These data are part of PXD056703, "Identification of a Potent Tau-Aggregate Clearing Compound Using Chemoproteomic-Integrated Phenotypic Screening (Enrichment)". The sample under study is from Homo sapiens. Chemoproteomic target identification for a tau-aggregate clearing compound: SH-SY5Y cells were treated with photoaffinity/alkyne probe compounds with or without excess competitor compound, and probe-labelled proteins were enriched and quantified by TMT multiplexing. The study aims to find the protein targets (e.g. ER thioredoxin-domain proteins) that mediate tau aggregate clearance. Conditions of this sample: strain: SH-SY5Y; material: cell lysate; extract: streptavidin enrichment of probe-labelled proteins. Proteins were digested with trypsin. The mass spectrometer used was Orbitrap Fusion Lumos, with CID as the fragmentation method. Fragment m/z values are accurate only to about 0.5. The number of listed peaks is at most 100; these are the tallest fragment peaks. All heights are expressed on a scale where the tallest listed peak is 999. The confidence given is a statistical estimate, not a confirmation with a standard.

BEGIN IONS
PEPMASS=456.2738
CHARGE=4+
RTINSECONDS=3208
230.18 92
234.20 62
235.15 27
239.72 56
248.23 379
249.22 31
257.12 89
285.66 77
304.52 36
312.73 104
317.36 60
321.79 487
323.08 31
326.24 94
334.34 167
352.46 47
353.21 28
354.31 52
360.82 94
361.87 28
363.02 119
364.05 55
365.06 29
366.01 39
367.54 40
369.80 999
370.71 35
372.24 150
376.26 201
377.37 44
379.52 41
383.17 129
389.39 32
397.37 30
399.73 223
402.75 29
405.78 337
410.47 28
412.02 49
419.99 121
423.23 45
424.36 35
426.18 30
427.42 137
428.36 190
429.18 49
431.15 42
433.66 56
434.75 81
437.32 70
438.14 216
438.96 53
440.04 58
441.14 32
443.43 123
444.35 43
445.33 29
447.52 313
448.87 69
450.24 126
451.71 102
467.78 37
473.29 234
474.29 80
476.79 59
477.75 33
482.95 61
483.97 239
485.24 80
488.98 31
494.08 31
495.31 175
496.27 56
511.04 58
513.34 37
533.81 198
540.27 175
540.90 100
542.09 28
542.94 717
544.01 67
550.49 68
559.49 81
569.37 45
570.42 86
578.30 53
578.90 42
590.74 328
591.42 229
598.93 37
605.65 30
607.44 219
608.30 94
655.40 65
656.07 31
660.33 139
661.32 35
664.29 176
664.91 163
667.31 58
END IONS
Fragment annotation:
- 369.80: y5^2+
- 542.94: b7^2+
- 321.79: b3^2+
- 248.23: b2^2+
- 590.74: y9^2+
- 483.97: y7^2+
- 376.26: y1
- 664.29: y10^2+
- 495.31: b2 or y2-H2O
- 540.27: y8^2+
- 372.24: b4^2+
- 427.42: y6^2+
- 570.42: y3
- 485.24: b6^2+
- 667.31: y4
- 377.37: y1 isotope
- 513.34: y2
Top hit: K(tmt)HFTILDAPGHK(tmt)
Conf.: fairly confident
Alternatives: none close
PTMs: a TMT 6/10/11-plex tag on K1 and a TMT 6/10/11-plex tag on K12
Monoisotopic mass: 1821.0667 Da
Precursor error: -0.3 ppm
Explained intensity: 40%
Cleavages seen: 10 of 11
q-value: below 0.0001
Observed mass: 1821.066 Da
Order not shown by the fragments: K1-H2